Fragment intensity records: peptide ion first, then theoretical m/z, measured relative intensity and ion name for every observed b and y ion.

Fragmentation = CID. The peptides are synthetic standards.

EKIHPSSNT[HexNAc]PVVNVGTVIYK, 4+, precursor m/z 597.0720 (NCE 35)
mz[186.1181]=2 (b3++)
mz[310.1761]=2 (y2)
mz[390.2367]=3 (y7++)
mz[423.2602]=4 (y3)
mz[432.2140]=2 (b10+++)
mz[447.2582]=9 (y8++)
mz[465.2368]=5 (b11+++)
mz[496.7924]=9 (y9++)
mz[508.2878]=1 (b4)
mz[522.3286]=4 (y4)
mz[536.2739]=21 (b13+++)
mz[569.2967]=100 (b14+++)
mz[588.3038]=26 (b15+++)
mz[621.9864]=1 (b16+++)
mz[623.3763]=4 (y5)
mz[647.8173]=2 (b10++)
mz[680.3978]=65 (y6)
mz[692.3726]=2 (b6)
mz[697.3515]=24 (b11++)
mz[746.9165]=10 (y12++)
mz[747.0583]=17 (b19+++)
mz[752.7460]=1 (y19+++)
mz[779.4046]=6 (b7)
mz[803.9380]=61 (y13++)
mz[893.4476]=10 (b8)
mz[982.0102]=1 (b17++)
mz[992.5775]=2 (y9)

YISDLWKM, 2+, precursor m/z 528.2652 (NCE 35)
mz[277.1547]=26 (b2)
mz[278.1533]=10 (y2)
mz[364.1867]=3 (b3)
mz[390.1915]=1 (y6++)
mz[453.7396]=10 (b7++)
mz[464.2326]=14 (y3)
mz[479.2137]=5 (b4)
mz[577.3167]=4 (y4)
mz[592.2977]=6 (b5)
mz[692.3436]=5 (y5)
mz[778.3770]=16 (b6)
mz[779.3756]=100 (y6)
mz[892.4597]=3 (y7)
mz[906.4720]=14 (b7)

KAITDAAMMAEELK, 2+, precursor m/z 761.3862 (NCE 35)
mz[260.1969]=26 (y2)
mz[313.2234]=3 (b3)
mz[336.1898]=2 (b7++)
mz[389.2395]=38 (y3)
mz[414.2711]=8 (b4)
mz[426.2037]=2 (y7++)
mz[461.7223]=2 (y8++)
mz[467.2303]=1 (b9++)
mz[497.2408]=3 (y9++)
mz[502.7488]=5 (b10++)
mz[518.2820]=100 (y4)
mz[529.2980]=3 (b5)
mz[554.7543]=2 (y10++)
mz[567.2701]=6 (b11++)
mz[589.3192]=10 (y5)
mz[600.3351]=4 (b6)
mz[605.2781]=14 (y11++)
mz[631.7914]=56 (b12++)
mz[661.8202]=7 (y12++)
mz[671.3723]=5 (b7)
mz[688.3334]=17 (b13++)
mz[697.3387]=26 (y13++)
mz[720.3597]=3 (y6)
mz[802.4128]=1 (b8)
mz[851.4001]=4 (y7)
mz[922.4373]=1 (y8)
mz[933.4532]=6 (b9)
mz[993.4744]=2 (y9)
mz[1004.4904]=30 (b10)
mz[1108.5013]=2 (y10)
mz[1133.5330]=37 (b11)
mz[1209.5490]=2 (y11)
mz[1262.5756]=30 (b12)
mz[1375.6595]=66 (b13)
mz[1393.6702]=16 (y13)

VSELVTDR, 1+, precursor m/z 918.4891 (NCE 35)
mz[316.1503]=2 (b3)
mz[391.1936]=6 (y3)
mz[429.2344]=19 (b4)
mz[490.2620]=6 (y4)
mz[528.3028]=9 (b5)
mz[603.3461]=100 (y5)
mz[629.3505]=2 (b6)
mz[732.3887]=59 (y6)
mz[744.3774]=1 (b7)
mz[819.4207]=3 (y7)

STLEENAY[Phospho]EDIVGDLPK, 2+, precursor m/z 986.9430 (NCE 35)
mz[357.2496]=45 (y3)
mz[431.2137]=6 (b4)
mz[472.2766]=18 (y4)
mz[493.2637]=1 (y9++)
mz[529.2980]=96 (y5)
mz[560.2562]=22 (b5)
mz[614.7785]=11 (y10++)
mz[628.3665]=95 (y6)
mz[650.2971]=3 (y11++)
mz[674.2991]=17 (b6)
mz[707.3185]=8 (y12++)
mz[741.4505]=34 (y7)
mz[745.3363]=17 (b7)
mz[771.8398]=20 (y13++)
mz[836.3611]=16 (y14++)
mz[856.4775]=46 (y8)
mz[892.9031]=45 (y15++)
mz[943.4270]=19 (y16++)
mz[1117.4086]=18 (b9)
mz[1228.5497]=100 (y10)
mz[1232.4354]=20 (b10)
mz[1299.5868]=69 (y11)
mz[1345.5195]=35 (b11)
mz[1413.6298]=89 (y12)
mz[1444.5879]=58 (b12)
mz[1501.6094]=4 (b13)
mz[1542.6724]=28 (y13)
mz[1616.6364]=28 (b14)
mz[1671.7150]=4 (y14)
mz[1729.7205]=29 (b15)
mz[1784.7990]=3 (y15)
mz[1826.7732]=2 (b16)

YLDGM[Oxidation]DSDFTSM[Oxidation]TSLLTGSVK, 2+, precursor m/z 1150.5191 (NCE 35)
mz[333.2133]=2 (y3)
mz[390.2347]=15 (y4)
mz[392.1816]=2 (b3)
mz[491.2824]=49 (y5)
mz[526.7864]=3 (y10++)
mz[570.3025]=3 (y11++)
mz[596.2385]=14 (b5)
mz[604.3665]=49 (y6)
mz[711.2654]=22 (b6)
mz[717.4505]=24 (y7)
mz[751.8740]=5 (y14++)
mz[795.3900]=2 (y15++)
mz[798.2974]=8 (b7)
mz[804.4825]=39 (y8)
mz[852.9034]=3 (y16++)
mz[905.5302]=49 (y9)
mz[913.3244]=34 (b8)
mz[926.4211]=5 (y17++)
mz[954.9319]=42 (y18++)
mz[1012.4454]=22 (y19++)
mz[1052.5657]=31 (y10)
mz[1060.3928]=32 (b9)
mz[1068.9874]=8 (y20++)
mz[1139.5977]=85 (y11)
mz[1161.4404]=8 (b10)
mz[1240.6454]=100 (y12)
mz[1248.4725]=8 (b11)
mz[1387.7137]=75 (y13)
mz[1395.5079]=12 (b12)
mz[1496.5555]=12 (b13)
mz[1502.7407]=39 (y14)
mz[1583.5876]=7 (b14)
mz[1589.7727]=49 (y15)
mz[1696.6716]=17 (b15)
mz[1704.7997]=32 (y16)
mz[1809.7557]=17 (b16)
mz[1851.8351]=3 (y17)
mz[1908.8566]=3 (y18)
mz[1910.8035]=10 (b17)
mz[1967.8248]=3 (b18)

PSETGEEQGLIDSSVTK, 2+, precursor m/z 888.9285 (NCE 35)
mz[314.1347]=14 (b3)
mz[347.2289]=9 (y3)
mz[415.1823]=18 (b4)
mz[434.2609]=14 (y4)
mz[472.2038]=5 (b5)
mz[521.2930]=44 (y5)
mz[601.2464]=39 (b6)
mz[636.3199]=47 (y6)
mz[653.3303]=4 (y12++)
mz[681.8410]=4 (y13++)
mz[730.2890]=40 (b7)
mz[732.3648]=12 (y14++)
mz[749.4039]=46 (y7)
mz[796.8861]=5 (y15++)
mz[840.4022]=11 (y16++)
mz[858.3476]=12 (b8)
mz[862.4880]=26 (y8)
mz[919.5095]=81 (y9)
mz[1028.4531]=5 (b10)
mz[1047.5681]=100 (y10)
mz[1141.5371]=7 (b11)
mz[1176.6107]=98 (y11)
mz[1256.5641]=23 (b12)
mz[1305.6532]=25 (y12)
mz[1343.5962]=7 (b13)
mz[1362.6747]=67 (y13)
mz[1430.6282]=7 (b14)
mz[1463.7224]=53 (y14)
mz[1529.6965]=14 (b15)
mz[1592.7650]=11 (y15)
mz[1630.7443]=14 (b16)
mz[1679.7970]=5 (y16)

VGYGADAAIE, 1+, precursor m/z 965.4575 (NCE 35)
mz[403.2187]=2 (y4)
mz[448.2191]=2 (b5)
mz[518.2457]=3 (y5)
mz[563.2460]=11 (b6)
mz[589.2828]=6 (y6)
mz[634.2831]=13 (b7)
mz[646.3043]=2 (y7)
mz[705.3203]=56 (b8)
mz[809.3676]=6 (y8)
mz[818.4043]=100 (b9)
mz[866.3890]=1 (y9)

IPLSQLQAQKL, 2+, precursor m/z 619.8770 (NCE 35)
mz[211.1441]=4 (b2)
mz[260.1969]=9 (y2)
mz[324.2282]=2 (b3)
mz[388.2554]=2 (y3)
mz[411.2602]=2 (b4)
mz[459.2926]=11 (y4)
mz[514.8086]=2 (y9++)
mz[539.3188]=8 (b5)
mz[554.3297]=15 (b10++)
mz[563.3350]=100 (y10++)
mz[587.3511]=9 (y5)
mz[652.4028]=6 (b6)
mz[700.4352]=9 (y6)
mz[780.4614]=13 (b7)
mz[828.4938]=7 (y7)
mz[851.4985]=8 (b8)
mz[915.5258]=20 (y8)
mz[979.5571]=30 (b9)
mz[1028.6099]=13 (y9)
mz[1125.6626]=5 (y10)

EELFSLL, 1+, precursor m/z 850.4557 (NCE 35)
mz[372.1765]=5 (b3)
mz[479.2864]=6 (y4)
mz[519.2449]=8 (b4)
mz[592.3705]=8 (y5)
mz[606.2770]=13 (b5)
mz[719.3610]=100 (b6)
mz[721.4131]=2 (y6)

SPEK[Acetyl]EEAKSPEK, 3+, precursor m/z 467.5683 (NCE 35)
mz[147.1128]=8 (y1)
mz[185.0921]=20 (b2)
mz[314.1347]=8 (b3)
mz[330.1898]=68 (y6++)
mz[373.2082]=8 (y3)
mz[394.7111]=16 (y7++)
mz[459.2324]=12 (y8++)
mz[460.2402]=24 (y4)
mz[484.2402]=4 (b4)
mz[544.2852]=44 (y9++)
mz[588.3351]=4 (y5)
mz[608.8064]=100 (y10++)
mz[613.2828]=12 (b5)
mz[627.7961]=28 (b11++)
mz[657.3328]=36 (y11++)
mz[659.3723]=4 (y6)
mz[742.3254]=24 (b6)
mz[813.3625]=8 (b7)
mz[941.4575]=4 (b8)

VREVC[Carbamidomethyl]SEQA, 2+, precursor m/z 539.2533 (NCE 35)
mz[218.1135]=9 (y2)
mz[256.1768]=4 (b2)
mz[347.1561]=2 (y3)
mz[385.2194]=2 (b3)
mz[430.7002]=18 (b7++)
mz[434.1881]=10 (y4)
mz[484.2878]=21 (b4)
mz[489.7191]=3 (y8++)
mz[494.7295]=100 (b8++)
mz[594.2188]=9 (y5)
mz[644.3185]=29 (b5)
mz[693.2872]=1 (y6)
mz[731.3505]=10 (b6)
mz[822.3298]=4 (y7)
mz[860.3931]=35 (b7)